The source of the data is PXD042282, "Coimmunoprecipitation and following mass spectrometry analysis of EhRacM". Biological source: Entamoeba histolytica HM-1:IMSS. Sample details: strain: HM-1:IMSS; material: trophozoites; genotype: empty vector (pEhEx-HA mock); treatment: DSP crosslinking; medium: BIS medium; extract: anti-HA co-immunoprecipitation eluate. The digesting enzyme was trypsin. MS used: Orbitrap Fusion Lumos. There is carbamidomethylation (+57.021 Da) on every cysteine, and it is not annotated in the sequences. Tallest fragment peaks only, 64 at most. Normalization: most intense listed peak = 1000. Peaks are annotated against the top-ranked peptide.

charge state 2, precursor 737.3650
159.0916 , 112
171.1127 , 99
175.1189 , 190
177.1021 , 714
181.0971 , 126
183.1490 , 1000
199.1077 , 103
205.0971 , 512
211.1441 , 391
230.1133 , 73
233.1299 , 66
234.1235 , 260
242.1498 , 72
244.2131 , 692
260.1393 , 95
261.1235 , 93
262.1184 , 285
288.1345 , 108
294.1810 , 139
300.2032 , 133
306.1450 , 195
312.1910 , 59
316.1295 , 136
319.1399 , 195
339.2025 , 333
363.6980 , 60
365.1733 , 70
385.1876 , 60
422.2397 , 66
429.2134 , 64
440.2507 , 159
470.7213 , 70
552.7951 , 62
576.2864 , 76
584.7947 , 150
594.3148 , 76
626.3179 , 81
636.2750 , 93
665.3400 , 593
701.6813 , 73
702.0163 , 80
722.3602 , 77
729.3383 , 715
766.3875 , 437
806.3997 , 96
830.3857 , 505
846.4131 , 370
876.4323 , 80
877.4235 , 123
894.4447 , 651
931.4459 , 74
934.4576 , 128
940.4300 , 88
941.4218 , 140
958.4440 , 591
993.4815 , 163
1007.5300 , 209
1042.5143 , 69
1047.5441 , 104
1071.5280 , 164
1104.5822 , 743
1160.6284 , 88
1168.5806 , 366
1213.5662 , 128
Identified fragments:
- y1 +R, 175.1189
- y5, 729.3383
- y6 +T, 830.3857
- y7 +Q, 958.4440
- y8 +I, 1071.5280
- y9 +P, 1168.5806
- y9++, 584.7947
- b2 +GF, 205.0971
- b3 +T, 306.1450
- y5-CH4SO, 665.3400
- y6-CH4SO, 766.3875
- y7-CH4SO, 894.4447
- y7-H2O, 940.4300
- y7-NH3, 941.4218
- y7-H2O++, 470.7213
- y8-CH4SO, 1007.5300
- y9-CH4SO, 1104.5822
- y9-CH4SO++, 552.7951
- y9-NH3++, 576.2864
- b3-H2O, 288.1345
- b4-H2O, 385.1876
- a2, 177.1021
- internal TPI-H2O, 294.1810
- internal TPI, 312.1910
- internal PIQ, 339.2025
- internal TPIQ, 440.2507
Best hit: GFTPIQTPYFM[Oxidation]R
Confidence: firm, 99%
PTMs: oxidation on M11
Precursor error: +2.2 ppm
Explained intensity: 57%
Backbone bonds with an ion: 7 of 11
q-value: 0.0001
Protein: serine--tRNA ligase (EHI_092640, C4LV24)